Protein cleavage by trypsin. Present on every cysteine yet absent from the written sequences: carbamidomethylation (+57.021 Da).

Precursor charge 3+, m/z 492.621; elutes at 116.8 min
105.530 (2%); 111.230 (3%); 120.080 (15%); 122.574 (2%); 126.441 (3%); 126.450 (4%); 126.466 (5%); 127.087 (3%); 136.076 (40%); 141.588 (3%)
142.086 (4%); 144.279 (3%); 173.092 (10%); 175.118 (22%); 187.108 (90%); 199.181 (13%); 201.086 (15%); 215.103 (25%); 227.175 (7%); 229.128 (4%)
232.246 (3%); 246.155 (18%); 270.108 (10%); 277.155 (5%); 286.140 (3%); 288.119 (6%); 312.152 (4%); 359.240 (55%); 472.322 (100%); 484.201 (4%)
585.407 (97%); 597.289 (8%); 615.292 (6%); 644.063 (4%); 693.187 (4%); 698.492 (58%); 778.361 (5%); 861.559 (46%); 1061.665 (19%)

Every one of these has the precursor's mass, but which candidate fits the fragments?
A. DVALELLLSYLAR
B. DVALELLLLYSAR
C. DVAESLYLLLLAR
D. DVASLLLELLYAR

C. The matched b and y ions number 5 for A, 4 for B, 12 for C and 4 for D.

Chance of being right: 99%
Peak annotations:
- 175.12: y1
- 246.16: y2
- 359.24: y3
- 472.32: y4
- 585.41: y5
- 698.49: y6
- 861.56: y7
- 1061.67: y9
- 215.10: b2
- 286.14: b3
- 615.29: b6
- 778.36: b7
- 229.13: y2-NH3
- 484.20: b5-H2O
- 597.29: b6-H2O
- 187.11: a2
- 173.09: int. AE-CO
- 199.18: int. LL-CO
- 201.09: int. AE
- 227.18: int. LL
- 270.11: int. AES-H2O
- 277.16: int. LY
- 288.12: int. AES
- 136.08: immonium Y